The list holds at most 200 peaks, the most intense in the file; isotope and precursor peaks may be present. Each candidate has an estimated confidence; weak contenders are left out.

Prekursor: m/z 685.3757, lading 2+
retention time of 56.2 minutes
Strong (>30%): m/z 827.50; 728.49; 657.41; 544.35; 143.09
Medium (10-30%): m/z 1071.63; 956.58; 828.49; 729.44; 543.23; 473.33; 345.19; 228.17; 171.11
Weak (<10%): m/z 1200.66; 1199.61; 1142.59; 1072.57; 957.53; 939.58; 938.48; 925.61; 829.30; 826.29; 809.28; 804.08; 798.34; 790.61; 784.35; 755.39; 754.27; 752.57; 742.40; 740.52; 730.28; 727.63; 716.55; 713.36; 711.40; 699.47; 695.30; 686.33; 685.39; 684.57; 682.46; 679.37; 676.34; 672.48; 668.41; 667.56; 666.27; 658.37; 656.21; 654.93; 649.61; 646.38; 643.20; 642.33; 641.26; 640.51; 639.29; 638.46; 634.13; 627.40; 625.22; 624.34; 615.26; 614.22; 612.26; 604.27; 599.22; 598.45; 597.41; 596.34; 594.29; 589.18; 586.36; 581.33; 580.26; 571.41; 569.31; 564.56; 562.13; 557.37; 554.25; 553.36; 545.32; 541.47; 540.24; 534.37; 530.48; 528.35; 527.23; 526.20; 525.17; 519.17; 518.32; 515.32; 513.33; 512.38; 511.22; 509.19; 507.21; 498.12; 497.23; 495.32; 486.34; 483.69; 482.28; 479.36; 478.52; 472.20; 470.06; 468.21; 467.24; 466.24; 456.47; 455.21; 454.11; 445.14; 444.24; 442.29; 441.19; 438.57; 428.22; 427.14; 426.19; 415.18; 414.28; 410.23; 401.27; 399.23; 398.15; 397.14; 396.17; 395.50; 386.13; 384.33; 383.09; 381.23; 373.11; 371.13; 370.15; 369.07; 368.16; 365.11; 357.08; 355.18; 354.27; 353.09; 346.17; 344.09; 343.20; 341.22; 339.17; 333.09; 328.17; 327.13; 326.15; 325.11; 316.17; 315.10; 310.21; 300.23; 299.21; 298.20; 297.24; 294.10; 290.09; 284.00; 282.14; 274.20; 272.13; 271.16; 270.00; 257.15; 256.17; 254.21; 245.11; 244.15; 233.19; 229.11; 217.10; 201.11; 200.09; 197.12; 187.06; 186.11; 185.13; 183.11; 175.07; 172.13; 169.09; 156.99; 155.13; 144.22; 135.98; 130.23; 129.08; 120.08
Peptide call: AVGADEVAIAQAVR, 99%
Modified residues: none; Molecular formula: C58H100N18O20; Monoisotopic mass: 1368.7361 Da; Intensity explained: 58%; Backbone bonds with an ion: 12 of 13; Residues whose order the peaks leave open: A1-V2
Identified fragments:
mz,ion
143.09,a2
171.11,b2
175.07,y1
228.17,b3
256.17,y2-H2O
271.16,a4
274.20,y2
299.21,b4
345.19,y3
396.17,b5-H2O
473.33,y4
515.32,a6
525.17,b6-H2O
526.20,b6-H2O iso1
543.23,b6
544.35,y5
545.32,y5 iso1
624.34,b7-H2O
625.22,b7-H2O iso1
642.33,b7
643.20,b7 iso1
657.41,y6
658.37,y6 iso1
695.30,b8-H2O
713.36,b8
728.49,y7
729.44,y7 iso1
827.50,y8
828.49,y8 iso1
956.58,y9
957.53,y9 iso1
1071.63,y10
1072.57,y10 iso1
1199.61,y12
1200.66,y12 iso1

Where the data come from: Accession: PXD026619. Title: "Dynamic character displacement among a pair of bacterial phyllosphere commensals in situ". Organisms in this study: Rhizobium sp. Leaf68 and Sphingomonas sp. Leaf257. The enzyme used for digestion was trypsin. Fragmentation by HCD; spectra measured on Orbitrap Fusion. Fragment m/z values are accurate only to about 0.5.